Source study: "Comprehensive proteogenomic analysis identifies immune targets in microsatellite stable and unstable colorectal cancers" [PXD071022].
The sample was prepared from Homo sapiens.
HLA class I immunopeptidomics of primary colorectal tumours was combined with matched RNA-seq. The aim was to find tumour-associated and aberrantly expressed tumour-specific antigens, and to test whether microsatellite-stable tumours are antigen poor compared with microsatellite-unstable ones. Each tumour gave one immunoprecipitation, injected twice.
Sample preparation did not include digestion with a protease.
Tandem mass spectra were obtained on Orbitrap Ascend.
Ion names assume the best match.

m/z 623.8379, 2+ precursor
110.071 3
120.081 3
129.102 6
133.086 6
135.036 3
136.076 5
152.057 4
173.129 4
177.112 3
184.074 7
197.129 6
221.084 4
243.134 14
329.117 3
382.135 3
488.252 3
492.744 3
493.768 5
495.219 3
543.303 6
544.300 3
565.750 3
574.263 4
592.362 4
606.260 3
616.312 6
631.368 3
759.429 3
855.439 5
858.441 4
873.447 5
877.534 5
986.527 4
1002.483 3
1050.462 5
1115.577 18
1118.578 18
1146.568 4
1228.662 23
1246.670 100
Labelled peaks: {"y5": 631.37, "y6": 759.43, "y9": 1118.58, "b4": 488.25, "b5": 616.31, "b7": 873.45, "b8": 986.53, "b8++": 493.77, "b9": 1115.58, "y2-H2O": 243.13, "b7-H2O": 855.44, "prec": 1246.67, "immonium F": 120.08}
Best match: KPFDQKELEL (0.99)
Mods: none
Chemical formula: C57H91N13O18
Theoretical neutral mass: 1245.6605 Da
Backbone bonds with an ion: 6 of 9
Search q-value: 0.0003
Source protein: E3 ubiquitin-protein ligase SMURF1 (SMURF1, Q9HCE7)
Protein positions: 621-630
Observed mass: 1245.661 Da
Order taken from the database: P2-D4, K6-E7